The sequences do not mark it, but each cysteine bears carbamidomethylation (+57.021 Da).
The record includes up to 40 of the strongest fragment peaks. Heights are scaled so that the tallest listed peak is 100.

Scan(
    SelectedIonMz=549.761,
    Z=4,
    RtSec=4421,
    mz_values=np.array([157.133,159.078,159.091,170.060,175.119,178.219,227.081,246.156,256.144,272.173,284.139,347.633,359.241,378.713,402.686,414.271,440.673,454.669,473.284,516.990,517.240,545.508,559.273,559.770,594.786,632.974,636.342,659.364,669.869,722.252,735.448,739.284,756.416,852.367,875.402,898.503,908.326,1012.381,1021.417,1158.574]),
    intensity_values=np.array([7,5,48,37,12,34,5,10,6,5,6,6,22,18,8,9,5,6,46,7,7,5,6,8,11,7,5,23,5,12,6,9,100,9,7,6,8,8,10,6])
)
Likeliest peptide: WGEDNHWICK[GG]PWNLAR (confident, 99%)
Elemental formula: C99H138N30O26S
From protein: Tubulin--tyrosine ligase-like protein 12 (TTLL12, Q14166)
Species: Homo sapiens
Stretches of unproven order: W1-H6, I8-K10
Ions assigned: y6 (756.416), W immonium (159.091), y4 (473.284), y5 (659.364), y3 (359.241), y6++ (378.713), y1 (175.119), b6-NH3 (722.252), y2 (246.156), b8-NH3 (1021.417), b6 (739.284), b7-NH3 (908.326), internal PW-CO (256.144), b7-NH3++ (454.669), internal PW (284.139), y9++ (636.342), p-NH3++++ (545.508)

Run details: Species: Homo sapiens. Sample details: strain: HEK293T; material: cells; genotype: mysterin RZ finger mutant (H4509A) overexpression; extract: K-ε-GG ubiquitin remnant peptide enrichment. The proteins were cleaved with trypsin. Spectra were acquired by HCD fragmentation; the instrument was Orbitrap Fusion Lumos.